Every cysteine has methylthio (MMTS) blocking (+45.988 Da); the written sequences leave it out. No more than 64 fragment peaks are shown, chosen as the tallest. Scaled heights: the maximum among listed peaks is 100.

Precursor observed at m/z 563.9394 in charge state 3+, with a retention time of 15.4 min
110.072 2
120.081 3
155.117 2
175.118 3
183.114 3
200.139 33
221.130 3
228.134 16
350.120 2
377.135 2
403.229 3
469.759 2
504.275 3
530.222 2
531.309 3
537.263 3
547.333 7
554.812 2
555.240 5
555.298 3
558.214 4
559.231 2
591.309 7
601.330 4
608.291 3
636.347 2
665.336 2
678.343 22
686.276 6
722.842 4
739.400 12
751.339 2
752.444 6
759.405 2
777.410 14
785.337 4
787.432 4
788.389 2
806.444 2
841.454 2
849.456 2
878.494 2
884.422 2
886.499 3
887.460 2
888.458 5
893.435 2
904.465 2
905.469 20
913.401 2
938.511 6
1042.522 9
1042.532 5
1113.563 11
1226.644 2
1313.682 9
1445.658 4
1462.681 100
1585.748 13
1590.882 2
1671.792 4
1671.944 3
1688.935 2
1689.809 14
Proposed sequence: NICSIAHQVSSTVER
Conf.: near certain
Modifications: only the fixed ones
Molecular formula: C68H116N22O24S2
Intensity explained: 67%
Cleavages seen: 13 of 14
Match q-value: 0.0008
From protein: GRAM domain-containing protein (Tb09.160.5200, Q38EN1)
Protein positions: 85-99
Neutral mass: 1688.796 Da
Stretches of unproven order: V13-E14
Ion assignments:
110.072 2 imm. H
120.081 3 ?
155.117 2 ?
175.118 3 y1
183.114 3 ?
200.139 33 a2
221.130 3 ?
228.134 16 b2
350.120 2 int. ICS
377.135 2 b3
403.229 3 y3
469.759 2 ?
504.275 3 y4
530.222 2 ?
531.309 3 ?
537.263 3 ?
547.333 7 ?
554.812 2 ?
555.240 5 ?
555.298 3 ?
558.214 4 ?
559.231 2 b5-H2O
591.309 7 y5
601.330 4 ?
608.291 3 ?
636.347 2 ?
665.336 2 ?
678.343 22 y6
686.276 6 ?
722.842 4 y13-H2O(2+)
739.400 12 ?
751.339 2 ?
752.444 6 ?
759.405 2 y7-H2O
777.410 14 y7
785.337 4 b7
787.432 4 ?
788.389 2 y14(2+)
806.444 2 ?
841.454 2 ?
849.456 2 ?
878.494 2 ?
884.422 2 ?
886.499 3 ?
887.460 2 y8-H2O
888.458 5 ?
893.435 2 ?
904.465 2 ?
905.469 20 y8
913.401 2 b8
938.511 6 ?
1042.522 9 ?
1042.532 5 y9
1113.563 11 y10
1226.644 2 y11
1313.682 9 y12
1445.658 4 y13-NH3
1462.681 100 y13
1585.748 13 ?
1590.882 2 ?
1671.792 4 ?
1671.944 3 ?
1688.935 2 ?
1689.809 14 precursor

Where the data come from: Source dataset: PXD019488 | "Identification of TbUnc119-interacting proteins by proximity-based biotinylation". Origin (species): Trypanosoma brucei. Experimental condition: strain: procyclic form; material: cells; genotype: N-terminal BioID2 fusion of TbUnc119 (3HA-BioID2-TbUnc119), cumate-inducible; treatment: proximity biotinylation bait: TbUnc119; extract: streptavidin affinity-purified biotinylated proteins, on-bead trypsin digest. The proteins underwent trypsin digestion. The instrument used was TripleTOF 5600.